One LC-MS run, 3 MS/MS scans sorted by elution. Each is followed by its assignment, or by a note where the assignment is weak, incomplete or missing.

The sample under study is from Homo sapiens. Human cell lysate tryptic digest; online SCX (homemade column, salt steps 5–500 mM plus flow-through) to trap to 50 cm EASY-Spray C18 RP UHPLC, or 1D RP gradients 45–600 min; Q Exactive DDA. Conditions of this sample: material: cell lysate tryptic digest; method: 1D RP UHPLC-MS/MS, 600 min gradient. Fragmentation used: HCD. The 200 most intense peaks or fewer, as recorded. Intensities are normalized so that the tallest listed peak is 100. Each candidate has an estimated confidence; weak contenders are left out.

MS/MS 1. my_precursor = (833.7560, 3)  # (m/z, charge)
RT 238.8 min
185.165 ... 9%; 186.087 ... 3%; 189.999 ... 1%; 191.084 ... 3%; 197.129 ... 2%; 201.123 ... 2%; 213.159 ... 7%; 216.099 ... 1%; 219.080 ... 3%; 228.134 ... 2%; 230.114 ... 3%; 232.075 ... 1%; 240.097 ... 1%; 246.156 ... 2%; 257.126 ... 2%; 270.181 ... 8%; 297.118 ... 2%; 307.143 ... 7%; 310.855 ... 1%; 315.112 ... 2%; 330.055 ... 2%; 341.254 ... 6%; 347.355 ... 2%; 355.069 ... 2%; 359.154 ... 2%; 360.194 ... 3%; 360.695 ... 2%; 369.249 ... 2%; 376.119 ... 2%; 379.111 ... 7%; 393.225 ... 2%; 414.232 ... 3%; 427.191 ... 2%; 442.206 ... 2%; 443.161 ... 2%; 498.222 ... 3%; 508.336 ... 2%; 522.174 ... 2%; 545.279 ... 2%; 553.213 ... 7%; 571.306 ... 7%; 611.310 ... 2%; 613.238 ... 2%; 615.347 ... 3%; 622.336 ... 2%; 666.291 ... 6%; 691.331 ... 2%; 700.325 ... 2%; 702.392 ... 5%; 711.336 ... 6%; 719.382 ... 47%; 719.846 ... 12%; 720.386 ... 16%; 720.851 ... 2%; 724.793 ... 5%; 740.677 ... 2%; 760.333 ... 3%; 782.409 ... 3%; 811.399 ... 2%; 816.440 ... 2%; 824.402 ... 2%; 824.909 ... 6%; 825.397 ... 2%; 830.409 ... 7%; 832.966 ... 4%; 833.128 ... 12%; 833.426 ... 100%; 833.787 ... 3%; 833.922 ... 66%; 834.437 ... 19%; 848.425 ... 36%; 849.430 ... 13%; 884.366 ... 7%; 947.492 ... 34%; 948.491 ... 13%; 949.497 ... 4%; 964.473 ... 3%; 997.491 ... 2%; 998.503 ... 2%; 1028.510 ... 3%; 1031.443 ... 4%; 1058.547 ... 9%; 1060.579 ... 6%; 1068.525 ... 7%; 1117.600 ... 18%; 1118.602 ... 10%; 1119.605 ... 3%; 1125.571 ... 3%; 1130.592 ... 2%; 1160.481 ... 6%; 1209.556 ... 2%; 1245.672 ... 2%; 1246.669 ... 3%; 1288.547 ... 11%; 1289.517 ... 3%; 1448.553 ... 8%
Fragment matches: y2 at 246.156; y3 at 393.225; y5 at 622.336; y6 at 719.382; y6(2+) at 360.194; y7 at 848.425; y8 at 947.492; y9 at 1060.579; y10 at 1117.600; y11 at 1245.672; y18(2+) at 964.473; b2 at 213.159; b3 at 270.181; b4 at 369.249; b6 at 571.306; b8 at 782.409; b10 at 997.491; b11 at 1068.525; y7-H2O at 830.409; a2 at 185.165; a4 at 341.254; parent(3+) at 833.426; int GQ at 186.087; int SQ at 216.099; int TQ at 230.114; int QQ at 257.126; int GVSD at 359.154; int PNSQ at 427.191; y6(2+) iso1 at 360.695; y6 iso1 at 720.386; y7 iso1 at 849.430; y8 iso1 at 948.491; y8 iso2 at 949.497; y10 iso1 at 1118.602; y10 iso2 at 1119.605; y11 iso1 at 1246.669
Peptide matches:
- LVGVSDPNSQAGQQGLVEPTQFAR isolated at M+1: 85%

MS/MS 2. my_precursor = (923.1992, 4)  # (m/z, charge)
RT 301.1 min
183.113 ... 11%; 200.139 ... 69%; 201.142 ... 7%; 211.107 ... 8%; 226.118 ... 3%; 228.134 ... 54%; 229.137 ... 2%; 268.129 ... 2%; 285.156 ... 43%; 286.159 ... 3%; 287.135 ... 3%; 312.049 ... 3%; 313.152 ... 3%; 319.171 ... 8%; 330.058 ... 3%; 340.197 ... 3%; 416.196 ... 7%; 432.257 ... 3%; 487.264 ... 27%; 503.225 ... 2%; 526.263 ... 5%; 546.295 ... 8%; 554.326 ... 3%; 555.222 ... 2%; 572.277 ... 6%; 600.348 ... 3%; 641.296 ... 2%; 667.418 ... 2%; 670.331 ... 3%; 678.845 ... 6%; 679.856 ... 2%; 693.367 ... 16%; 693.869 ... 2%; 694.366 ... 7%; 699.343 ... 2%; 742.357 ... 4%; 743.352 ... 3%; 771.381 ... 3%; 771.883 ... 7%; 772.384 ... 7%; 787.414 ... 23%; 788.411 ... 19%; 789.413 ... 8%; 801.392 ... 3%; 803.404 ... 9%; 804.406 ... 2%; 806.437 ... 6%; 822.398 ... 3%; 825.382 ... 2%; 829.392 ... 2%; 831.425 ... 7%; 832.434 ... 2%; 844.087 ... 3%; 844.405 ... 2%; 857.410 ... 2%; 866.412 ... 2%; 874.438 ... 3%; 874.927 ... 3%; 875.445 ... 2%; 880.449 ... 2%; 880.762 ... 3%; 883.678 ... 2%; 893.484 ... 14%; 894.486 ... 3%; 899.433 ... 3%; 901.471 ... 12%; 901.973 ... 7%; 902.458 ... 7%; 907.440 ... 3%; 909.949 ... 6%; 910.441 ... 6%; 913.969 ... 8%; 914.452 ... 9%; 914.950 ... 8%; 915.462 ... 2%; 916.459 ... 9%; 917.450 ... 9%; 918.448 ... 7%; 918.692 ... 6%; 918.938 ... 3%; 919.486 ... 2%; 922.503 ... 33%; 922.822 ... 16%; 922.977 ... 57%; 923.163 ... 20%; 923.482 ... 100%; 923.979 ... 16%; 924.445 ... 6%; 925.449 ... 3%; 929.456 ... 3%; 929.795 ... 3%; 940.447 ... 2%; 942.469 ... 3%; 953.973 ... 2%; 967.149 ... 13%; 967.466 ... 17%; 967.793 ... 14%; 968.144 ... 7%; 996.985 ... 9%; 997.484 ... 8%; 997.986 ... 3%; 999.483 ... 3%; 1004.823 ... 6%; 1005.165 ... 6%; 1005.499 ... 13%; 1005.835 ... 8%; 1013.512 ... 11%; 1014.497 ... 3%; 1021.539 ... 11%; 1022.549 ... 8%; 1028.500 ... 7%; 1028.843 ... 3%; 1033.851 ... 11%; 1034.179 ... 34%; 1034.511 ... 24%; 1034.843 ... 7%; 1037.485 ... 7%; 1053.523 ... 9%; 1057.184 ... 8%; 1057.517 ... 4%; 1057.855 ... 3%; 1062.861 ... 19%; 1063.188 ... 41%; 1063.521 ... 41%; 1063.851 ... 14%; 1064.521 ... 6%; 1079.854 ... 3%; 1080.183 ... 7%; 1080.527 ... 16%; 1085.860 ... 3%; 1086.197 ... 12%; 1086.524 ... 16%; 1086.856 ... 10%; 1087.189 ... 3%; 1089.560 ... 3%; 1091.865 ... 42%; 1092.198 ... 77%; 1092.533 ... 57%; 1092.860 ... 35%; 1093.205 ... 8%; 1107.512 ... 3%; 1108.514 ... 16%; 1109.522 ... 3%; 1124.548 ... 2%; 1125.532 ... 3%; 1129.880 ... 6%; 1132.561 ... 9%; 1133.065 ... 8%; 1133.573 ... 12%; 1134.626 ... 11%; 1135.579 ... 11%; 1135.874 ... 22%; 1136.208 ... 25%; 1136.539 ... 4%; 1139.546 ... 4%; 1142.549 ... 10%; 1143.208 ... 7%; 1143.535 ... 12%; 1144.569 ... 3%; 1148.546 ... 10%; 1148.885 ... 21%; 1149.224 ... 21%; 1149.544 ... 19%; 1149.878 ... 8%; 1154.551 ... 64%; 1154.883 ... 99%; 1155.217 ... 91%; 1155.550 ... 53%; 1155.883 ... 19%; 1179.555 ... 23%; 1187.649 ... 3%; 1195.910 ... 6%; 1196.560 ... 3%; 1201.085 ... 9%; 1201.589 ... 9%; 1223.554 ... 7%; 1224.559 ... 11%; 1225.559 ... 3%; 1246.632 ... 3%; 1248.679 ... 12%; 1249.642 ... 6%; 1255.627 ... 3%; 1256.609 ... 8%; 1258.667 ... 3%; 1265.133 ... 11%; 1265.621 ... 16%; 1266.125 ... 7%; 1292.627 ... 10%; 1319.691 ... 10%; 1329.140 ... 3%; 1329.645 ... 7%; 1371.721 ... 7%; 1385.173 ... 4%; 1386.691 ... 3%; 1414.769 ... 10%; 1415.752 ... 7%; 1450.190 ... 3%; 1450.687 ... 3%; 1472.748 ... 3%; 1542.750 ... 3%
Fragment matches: y3 at 319.171; y4 at 432.257; y5 at 546.295; y6 at 693.367; y7 at 806.437; y8 at 893.484; y9 at 1021.539; y10 at 1134.626; y11 at 1248.679; y13 at 1472.748; y16(2+) at 874.438; y17(2+) at 909.949; y19(2+) at 996.985; y20(2+) at 1053.523; y22(2+) at 1132.561; y23(2+) at 1201.085; y25(2+) at 1265.133; y26(2+) at 1329.140; y28(2+) at 1450.190; y28(3+) at 967.149; y29(3+) at 1004.823; y30(3+) at 1033.851; y31(3+) at 1062.861; y32(3+) at 1091.865; y34(3+) at 1154.551; b2 at 228.134; b3 at 285.156; b4 at 416.196; b5 at 503.225; b30(3+) at 999.483; b34(3+) at 1143.208; y14-NH3 at 1542.750; y14-H2O(2+) at 771.381; y14-NH3(2+) at 771.883; y15-NH3(2+) at 822.398; y21-NH3(2+) at 1080.527; y25-NH3(2+) at 1256.609; b2-NH3 at 211.107; b3-NH3 at 268.129; a2 at 200.139; parent-NH3(4+) at 918.692; a2 iso1 at 201.142; b2 iso1 at 229.137; b3 iso1 at 286.159; y6 iso1 at 694.366; y14-NH3(2+) iso1 at 772.384; y8 iso1 at 894.486; parent-NH3(4+) iso1 at 918.938; y19(2+) iso1 at 997.484; y19(2+) iso2 at 997.986; y29(3+) iso1 at 1005.165; y29(3+) iso2 at 1005.499; y29(3+) iso3 at 1005.835; y9 iso1 at 1022.549; y30(3+) iso1 at 1034.179; y30(3+) iso2 at 1034.511; y30(3+) iso3 at 1034.843; y31(3+) iso1 at 1063.188; y31(3+) iso2 at 1063.521; y31(3+) iso3 at 1063.851; y32(3+) iso1 at 1092.198; y32(3+) iso2 at 1092.533; y32(3+) iso3 at 1092.860; y22(2+) iso1 at 1133.065; y22(2+) iso2 at 1133.573; b34(3+) iso1 at 1143.535; y34(3+) iso1 at 1154.883; y34(3+) iso2 at 1155.217; y34(3+) iso3 at 1155.550; y23(2+) iso1 at 1201.589; y26(2+) iso1 at 1329.645; y28(2+) iso1 at 1450.687
Peptide matches:
- NLGMSSSLNQQGAHSALSSASTSSHNLQSIFNIGSR isolated at M+1: 50%
- NLGMSSSLNQQ[+0.9840]GAHSALSSASTSSHNLQSIFNIGSR: 25%
- NLGMSSSLN[+0.9840]QQGAHSALSSASTSSHNLQSIFNIGSR: 10%

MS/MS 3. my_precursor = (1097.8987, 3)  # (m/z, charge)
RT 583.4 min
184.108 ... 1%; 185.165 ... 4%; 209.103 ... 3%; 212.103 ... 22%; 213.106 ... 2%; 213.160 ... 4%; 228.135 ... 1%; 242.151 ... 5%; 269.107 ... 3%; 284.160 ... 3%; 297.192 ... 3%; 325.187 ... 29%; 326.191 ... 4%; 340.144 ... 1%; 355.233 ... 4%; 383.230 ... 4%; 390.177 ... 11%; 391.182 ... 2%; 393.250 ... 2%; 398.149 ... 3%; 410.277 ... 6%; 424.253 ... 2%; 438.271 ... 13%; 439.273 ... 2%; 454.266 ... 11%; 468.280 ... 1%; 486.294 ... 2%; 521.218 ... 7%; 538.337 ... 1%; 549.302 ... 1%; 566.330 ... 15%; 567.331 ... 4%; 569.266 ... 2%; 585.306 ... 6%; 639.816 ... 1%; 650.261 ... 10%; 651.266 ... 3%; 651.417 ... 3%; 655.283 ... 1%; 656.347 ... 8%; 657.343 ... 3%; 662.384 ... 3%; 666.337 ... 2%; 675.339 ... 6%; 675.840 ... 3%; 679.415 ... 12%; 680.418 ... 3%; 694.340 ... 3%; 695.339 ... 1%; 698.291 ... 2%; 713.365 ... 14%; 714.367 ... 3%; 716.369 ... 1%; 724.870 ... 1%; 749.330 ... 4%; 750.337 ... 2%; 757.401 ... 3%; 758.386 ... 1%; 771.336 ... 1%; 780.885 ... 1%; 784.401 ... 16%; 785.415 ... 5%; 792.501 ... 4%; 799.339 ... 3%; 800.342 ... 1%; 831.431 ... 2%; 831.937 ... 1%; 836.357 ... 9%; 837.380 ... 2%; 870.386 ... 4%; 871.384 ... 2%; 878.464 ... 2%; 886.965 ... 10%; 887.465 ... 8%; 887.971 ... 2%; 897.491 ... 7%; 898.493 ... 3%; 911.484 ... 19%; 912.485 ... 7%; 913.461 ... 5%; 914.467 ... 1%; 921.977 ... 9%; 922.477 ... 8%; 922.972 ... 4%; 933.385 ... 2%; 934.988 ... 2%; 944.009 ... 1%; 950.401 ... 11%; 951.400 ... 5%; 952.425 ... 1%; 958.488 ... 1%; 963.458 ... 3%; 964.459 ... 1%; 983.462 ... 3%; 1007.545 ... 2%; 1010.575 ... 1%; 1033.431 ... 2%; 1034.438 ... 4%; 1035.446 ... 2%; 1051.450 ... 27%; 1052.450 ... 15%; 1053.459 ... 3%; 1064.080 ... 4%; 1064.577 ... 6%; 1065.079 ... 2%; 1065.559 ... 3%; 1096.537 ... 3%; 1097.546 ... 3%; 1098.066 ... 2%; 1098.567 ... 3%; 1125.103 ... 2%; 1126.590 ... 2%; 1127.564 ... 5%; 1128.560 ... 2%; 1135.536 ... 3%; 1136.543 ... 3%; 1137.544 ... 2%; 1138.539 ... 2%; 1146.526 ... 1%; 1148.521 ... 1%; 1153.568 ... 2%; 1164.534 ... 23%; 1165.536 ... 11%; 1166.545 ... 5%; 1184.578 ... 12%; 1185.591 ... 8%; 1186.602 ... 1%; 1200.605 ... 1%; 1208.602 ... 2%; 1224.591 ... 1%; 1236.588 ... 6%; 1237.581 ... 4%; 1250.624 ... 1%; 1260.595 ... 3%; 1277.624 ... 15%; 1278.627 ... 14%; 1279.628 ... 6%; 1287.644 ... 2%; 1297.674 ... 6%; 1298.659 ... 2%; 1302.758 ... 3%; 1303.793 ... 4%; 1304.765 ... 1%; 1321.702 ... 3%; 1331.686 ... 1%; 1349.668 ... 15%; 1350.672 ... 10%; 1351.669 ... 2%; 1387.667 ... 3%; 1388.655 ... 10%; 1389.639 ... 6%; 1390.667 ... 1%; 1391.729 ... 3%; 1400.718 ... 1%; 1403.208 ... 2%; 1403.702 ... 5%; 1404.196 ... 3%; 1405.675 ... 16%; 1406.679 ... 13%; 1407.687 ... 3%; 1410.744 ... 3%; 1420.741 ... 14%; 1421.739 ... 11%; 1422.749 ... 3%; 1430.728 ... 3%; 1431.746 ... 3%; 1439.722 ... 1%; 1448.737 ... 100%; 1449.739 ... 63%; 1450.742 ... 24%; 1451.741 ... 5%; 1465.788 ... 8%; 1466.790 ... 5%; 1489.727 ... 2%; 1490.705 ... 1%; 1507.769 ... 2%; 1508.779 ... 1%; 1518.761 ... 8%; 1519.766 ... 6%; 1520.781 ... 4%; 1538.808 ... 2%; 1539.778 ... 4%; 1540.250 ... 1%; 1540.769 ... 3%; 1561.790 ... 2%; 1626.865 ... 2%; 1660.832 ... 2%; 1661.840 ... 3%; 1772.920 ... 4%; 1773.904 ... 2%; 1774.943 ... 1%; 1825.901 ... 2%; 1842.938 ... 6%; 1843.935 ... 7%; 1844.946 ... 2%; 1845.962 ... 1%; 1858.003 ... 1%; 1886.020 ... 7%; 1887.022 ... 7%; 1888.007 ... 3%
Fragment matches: y3 at 390.177; y4 at 521.218; y5 at 650.261; y6 at 749.330; y7 at 836.357; y8 at 950.401; y9 at 1051.450; y10 at 1164.534; y11 at 1277.624; y12 at 1405.675; y13 at 1518.761; y16 at 1842.938; y16(2+) at 921.977; y25(2+) at 1403.208; y28(2+) at 1539.778; b2 at 213.160; b5 at 486.294; b12(2+) at 639.816; b13 at 1349.668; b13(2+) at 675.339; b14 at 1448.737; b14(2+) at 724.870; b17 at 1772.920; b17(2+) at 886.965; b18 at 1886.020; b19(2+) at 1007.545; b20(2+) at 1064.080; y8-NH3 at 933.385; y9-H2O at 1033.431; y9-NH3 at 1034.438; y10-H2O at 1146.526; y11-NH3 at 1260.595; y12-H2O at 1387.667; y12-NH3 at 1388.655; y12-H2O(2+) at 694.340; y16-NH3 at 1825.901; y16-NH3(2+) at 913.461; b5-H2O at 468.280; b13-H2O(2+) at 666.337; b14-H2O at 1430.728; b14-NH3(2+) at 716.369; b18-NH3(2+) at 934.988; a2 at 185.165; a14 at 1420.741; a18 at 1858.003; int PN-CO at 184.108; int HA at 209.103; int PN at 212.103; int NL at 228.135; int IQ at 242.151; int MH at 269.107; int PNL at 325.187; int MHA at 340.144; int LIQ at 355.233; int EMH at 398.149; int VPNL at 424.253; int PNLI at 438.271; int PNLIQ at 566.330; int PNLIQL at 679.415; int PN iso1 at 213.106; int PNL iso1 at 326.191; y3 iso1 at 391.182; int PNLI iso1 at 439.273; int PNLIQ iso1 at 567.331; y5 iso1 at 651.266; b13(2+) iso1 at 675.840; int PNLIQL iso1 at 680.418; y6 iso1 at 750.337; b17(2+) iso1 at 887.465; b17(2+) iso2 at 887.971; y16(2+) iso1 at 922.477; y16(2+) iso2 at 922.972; y8 iso1 at 951.400; y9-NH3 iso1 at 1035.446; y9 iso1 at 1052.450; y9 iso2 at 1053.459; b20(2+) iso1 at 1064.577; b20(2+) iso2 at 1065.079; y10 iso1 at 1165.536; y10 iso2 at 1166.545; y11 iso1 at 1278.627; y11 iso2 at 1279.628; b13 iso1 at 1350.672; b13 iso2 at 1351.669; y25(2+) iso1 at 1403.702; y25(2+) iso2 at 1404.196; y12 iso1 at 1406.679; y12 iso2 at 1407.687; a14 iso1 at 1421.739; a14 iso2 at 1422.749; b14 iso1 at 1449.739; b14 iso2 at 1450.742; b14 iso3 at 1451.741; y13 iso1 at 1519.766; y13 iso2 at 1520.781; y16 iso1 at 1843.935; y16 iso2 at 1844.946; y16 iso3 at 1845.962; b18 iso1 at 1887.022
Peptide matches:
- VLTTAGSYVRDDAVPNLIQLITNSVEMHAY isolated at M+1: 90%